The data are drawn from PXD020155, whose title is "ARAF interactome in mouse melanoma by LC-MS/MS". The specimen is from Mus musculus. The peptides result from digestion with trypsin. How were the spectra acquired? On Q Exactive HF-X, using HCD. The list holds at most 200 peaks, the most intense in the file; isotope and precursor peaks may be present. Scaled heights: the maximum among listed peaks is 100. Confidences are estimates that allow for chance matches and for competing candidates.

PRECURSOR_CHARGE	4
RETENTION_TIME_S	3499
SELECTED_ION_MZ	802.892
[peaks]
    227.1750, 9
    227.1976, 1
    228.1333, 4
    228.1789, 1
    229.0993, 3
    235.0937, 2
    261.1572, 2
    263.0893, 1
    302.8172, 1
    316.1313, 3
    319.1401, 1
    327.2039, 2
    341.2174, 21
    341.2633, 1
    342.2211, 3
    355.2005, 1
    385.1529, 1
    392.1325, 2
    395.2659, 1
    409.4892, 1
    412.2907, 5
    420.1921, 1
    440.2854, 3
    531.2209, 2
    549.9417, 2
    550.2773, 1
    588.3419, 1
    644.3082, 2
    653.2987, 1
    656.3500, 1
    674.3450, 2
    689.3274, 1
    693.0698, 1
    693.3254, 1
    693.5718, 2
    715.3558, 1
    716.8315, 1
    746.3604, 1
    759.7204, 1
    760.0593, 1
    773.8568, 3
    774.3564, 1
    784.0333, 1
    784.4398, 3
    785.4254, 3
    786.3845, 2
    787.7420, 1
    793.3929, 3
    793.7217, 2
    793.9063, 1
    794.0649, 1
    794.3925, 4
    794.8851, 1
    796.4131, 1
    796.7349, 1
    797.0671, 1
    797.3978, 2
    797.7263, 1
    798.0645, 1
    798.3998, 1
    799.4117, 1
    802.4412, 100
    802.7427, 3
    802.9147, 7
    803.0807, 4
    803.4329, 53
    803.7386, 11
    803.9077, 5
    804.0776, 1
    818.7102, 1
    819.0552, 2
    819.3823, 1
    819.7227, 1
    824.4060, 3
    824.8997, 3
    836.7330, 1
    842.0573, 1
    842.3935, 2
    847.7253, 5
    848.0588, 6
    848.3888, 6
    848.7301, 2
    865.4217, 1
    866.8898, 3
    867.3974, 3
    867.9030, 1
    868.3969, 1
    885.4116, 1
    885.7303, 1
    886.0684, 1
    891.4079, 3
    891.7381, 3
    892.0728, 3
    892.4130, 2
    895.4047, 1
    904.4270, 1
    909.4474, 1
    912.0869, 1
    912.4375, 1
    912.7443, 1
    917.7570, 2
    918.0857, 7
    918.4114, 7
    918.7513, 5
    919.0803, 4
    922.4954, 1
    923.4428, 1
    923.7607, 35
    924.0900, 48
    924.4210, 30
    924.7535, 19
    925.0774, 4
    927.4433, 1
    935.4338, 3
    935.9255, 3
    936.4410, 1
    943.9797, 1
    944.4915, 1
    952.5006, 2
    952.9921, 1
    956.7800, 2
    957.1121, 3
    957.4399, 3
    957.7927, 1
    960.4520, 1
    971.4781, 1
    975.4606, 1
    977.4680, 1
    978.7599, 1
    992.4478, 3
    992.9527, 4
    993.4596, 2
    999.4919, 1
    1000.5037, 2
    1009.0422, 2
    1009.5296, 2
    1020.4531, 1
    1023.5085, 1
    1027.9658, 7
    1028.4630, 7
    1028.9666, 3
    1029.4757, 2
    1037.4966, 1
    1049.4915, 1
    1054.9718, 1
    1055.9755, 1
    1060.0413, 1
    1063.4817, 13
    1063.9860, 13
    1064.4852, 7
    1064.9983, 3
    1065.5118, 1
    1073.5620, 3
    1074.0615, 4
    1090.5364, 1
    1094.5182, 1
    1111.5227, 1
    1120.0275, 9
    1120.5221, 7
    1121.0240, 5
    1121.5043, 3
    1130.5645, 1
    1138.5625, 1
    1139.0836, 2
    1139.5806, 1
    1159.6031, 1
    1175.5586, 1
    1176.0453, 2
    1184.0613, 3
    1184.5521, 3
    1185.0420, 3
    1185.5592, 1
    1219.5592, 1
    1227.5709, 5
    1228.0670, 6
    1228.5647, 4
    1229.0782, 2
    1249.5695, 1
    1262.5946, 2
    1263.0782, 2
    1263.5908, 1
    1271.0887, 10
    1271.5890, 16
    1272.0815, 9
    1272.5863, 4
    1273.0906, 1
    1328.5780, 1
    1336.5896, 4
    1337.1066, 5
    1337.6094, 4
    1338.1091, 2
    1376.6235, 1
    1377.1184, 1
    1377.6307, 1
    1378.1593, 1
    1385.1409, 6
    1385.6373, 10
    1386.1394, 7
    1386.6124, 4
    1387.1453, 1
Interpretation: ILNVPMSSQLAANHWNQQQAEQEERMR (0.99)
Molecular formula: C134H214N44O44S2 | Calculated mass: 3207.5302 Da | Share of listed intensity explained: 52% | Bonds covered: 15 of 26 | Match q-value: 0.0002 | Source protein: Regulator of nonsense transcripts 2 (Upf2, A2AT37) | Protein positions: 1182-1208 | Organism: Mus musculus | Residues whose order the peaks leave open: Q17-R27
Fragment matches:
227.1750 → b2
228.1333 → int(LN)
228.1789 → b2 isotope
229.0993 → int(PM)
316.1313 → int(PMS)
327.2039 → int(LNV)
341.2174 → b3
342.2211 → b3 isotope
412.2907 → a4
440.2854 → b4
531.2209 → int(PMSSQ)
644.3082 → int(PMSSQL)
716.8315 → y11++
773.8568 → y12++
774.3564 → y12++ isotope
818.7102 → y20+++
847.7253 → y21+++
848.0588 → y21+++ isotope
848.3888 → y21+++ 2nd isotope
848.7301 → y21+++ 3rd isotope
866.8898 → y13++
867.3974 → y13++ isotope
867.9030 → y13++ 2nd isotope
868.3969 → y13++ 3rd isotope
891.4079 → y22+++
891.7381 → y22+++ isotope
892.0728 → y22+++ 2nd isotope
892.4130 → y22+++ 3rd isotope
923.7607 → y23+++
924.0900 → y23+++ isotope
924.4210 → y23+++ 2nd isotope
924.7535 → y23+++ 3rd isotope
935.4338 → y14++
943.9797 → b17-H2O++
952.5006 → b9-H2O
956.7800 → y24+++
957.1121 → y24+++ isotope
957.4399 → y24+++ 2nd isotope
992.4478 → y15++
992.9527 → y15++ isotope
993.4596 → y15++ 2nd isotope
1027.9658 → y16++
1028.4630 → y16++ isotope
1028.9666 → y16++ 2nd isotope
1029.4757 → y16++ 3rd isotope
1054.9718 → y17-NH3++
1063.4817 → y17++
1063.9860 → y17++ isotope
1064.4852 → y17++ 2nd isotope
1111.5227 → y18-NH3++
1120.0275 → y18++
1120.5221 → y18++ isotope
1121.0240 → y18++ 2nd isotope
1175.5586 → y19-NH3++
1184.0613 → y19++
1227.5709 → y20++
1228.0670 → y20++ isotope
1228.5647 → y20++ 2nd isotope
1271.0887 → y21++
1271.5890 → y21++ isotope
1272.0815 → y21++ 2nd isotope
1272.5863 → y21++ 3rd isotope
1336.5896 → y22++
1376.6235 → y23-NH3++
1377.1184 → y23-NH3++ isotope
1377.6307 → y23-NH3++ 2nd isotope
1385.1409 → y23++
1385.6373 → y23++ isotope
1386.1394 → y23++ 2nd isotope